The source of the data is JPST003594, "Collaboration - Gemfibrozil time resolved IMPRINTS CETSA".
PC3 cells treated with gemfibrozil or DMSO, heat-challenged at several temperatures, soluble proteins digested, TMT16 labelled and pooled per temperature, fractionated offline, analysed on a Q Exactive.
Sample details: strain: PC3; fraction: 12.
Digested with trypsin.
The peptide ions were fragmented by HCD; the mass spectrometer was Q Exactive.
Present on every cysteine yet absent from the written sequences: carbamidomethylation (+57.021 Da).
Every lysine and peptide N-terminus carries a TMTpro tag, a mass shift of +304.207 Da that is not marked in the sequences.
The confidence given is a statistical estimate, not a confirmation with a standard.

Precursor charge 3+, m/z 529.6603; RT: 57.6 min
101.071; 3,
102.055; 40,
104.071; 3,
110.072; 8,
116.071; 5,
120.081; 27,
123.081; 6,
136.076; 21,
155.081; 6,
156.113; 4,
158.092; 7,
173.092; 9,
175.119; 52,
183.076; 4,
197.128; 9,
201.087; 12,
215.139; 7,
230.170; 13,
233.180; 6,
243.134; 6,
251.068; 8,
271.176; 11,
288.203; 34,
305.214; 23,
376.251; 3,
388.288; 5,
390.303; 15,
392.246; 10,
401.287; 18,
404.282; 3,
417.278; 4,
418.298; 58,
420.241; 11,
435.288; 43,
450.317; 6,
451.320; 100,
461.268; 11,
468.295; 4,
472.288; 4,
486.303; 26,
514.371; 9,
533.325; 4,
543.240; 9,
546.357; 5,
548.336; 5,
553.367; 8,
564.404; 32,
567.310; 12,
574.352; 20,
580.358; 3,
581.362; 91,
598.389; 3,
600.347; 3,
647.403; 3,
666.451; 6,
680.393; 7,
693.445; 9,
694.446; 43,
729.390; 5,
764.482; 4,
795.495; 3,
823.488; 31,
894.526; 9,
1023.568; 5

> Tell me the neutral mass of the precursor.
First m/z − 1.00728, then × 3: 1585.959 Da.

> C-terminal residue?
Residue: lysine (K).

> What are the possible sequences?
{"LYIEAEIK": 0.99}

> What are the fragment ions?
102.06 = imm(E), 136.08 = imm(Y), 173.09 = int. EA-CO, 183.08 = int. EA-H2O, 201.09 = int. EA, 215.14 = int. IE-CO, 243.13 = int. IE, 305.21 = intact tag, 390.30 = a1, 418.30 = b1, 451.32 = y1, 553.37 = a2, 564.40 = y2, 581.36 = b2, 666.45 = a3, 693.45 = y3, 694.45 = b3, 764.48 = y4, 795.50 = a4, 823.49 = b4, 894.53 = b5, 1023.57 = b6